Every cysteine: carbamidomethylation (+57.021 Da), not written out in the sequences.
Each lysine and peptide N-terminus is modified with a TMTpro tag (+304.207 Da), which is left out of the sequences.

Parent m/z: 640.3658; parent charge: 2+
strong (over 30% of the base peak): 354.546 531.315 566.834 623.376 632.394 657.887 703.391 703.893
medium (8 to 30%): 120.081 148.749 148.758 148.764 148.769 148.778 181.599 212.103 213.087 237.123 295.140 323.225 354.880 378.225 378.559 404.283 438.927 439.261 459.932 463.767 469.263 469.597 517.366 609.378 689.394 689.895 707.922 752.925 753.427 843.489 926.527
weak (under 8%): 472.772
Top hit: VLDPNTVFA (prob. 98%)
Modifications: only the fixed ones | Calculated mass: 1278.7144 Da | Explained intensity: 21% | Bond coverage: 5 of 8 | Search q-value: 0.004 | Source protein: Alpha-1-antiproteinase (SERPINA1, P34955) | Species: Bos taurus | Neutral mass: 1278.717 Da
Assignments: 632.394 = b3, 120.081 = immonium F, 926.527 = b6-H2O, 517.366 = b2, 404.283 = b1, 237.123 = y2, 843.489 = b5

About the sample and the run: The sample comes from Mus musculus. The proteins underwent trypsin digestion. The measurements used Orbitrap Eclipse as the mass spectrometer and HCD for fragmentation.